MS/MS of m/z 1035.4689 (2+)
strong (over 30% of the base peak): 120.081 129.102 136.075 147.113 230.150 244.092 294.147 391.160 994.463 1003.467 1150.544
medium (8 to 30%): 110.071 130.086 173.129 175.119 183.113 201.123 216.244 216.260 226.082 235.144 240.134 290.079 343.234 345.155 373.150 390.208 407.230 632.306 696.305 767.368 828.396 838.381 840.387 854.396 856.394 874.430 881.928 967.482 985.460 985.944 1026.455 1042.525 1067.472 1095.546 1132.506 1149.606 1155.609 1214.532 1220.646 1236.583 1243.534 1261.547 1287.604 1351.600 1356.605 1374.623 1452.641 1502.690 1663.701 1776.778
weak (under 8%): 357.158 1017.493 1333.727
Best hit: unknown
Precursor neutral mass: 2068.923 Da

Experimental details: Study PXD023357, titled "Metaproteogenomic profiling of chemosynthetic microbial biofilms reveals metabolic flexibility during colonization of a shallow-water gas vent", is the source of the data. Recorded for this sample: organism: microbial mat metagenome (Epsilon- and Gammaproteobacteria); material: filamentous microbial biofilm; setting: shallow-water marine gas vent, about 3 m depth; extract: total protein, Laemmli buffer and urea, in-gel trypsin digest; method: label-free nanoLC-MS/MS, C18, Q Exactive HF, data-dependent acquisition. Digest: trypsin.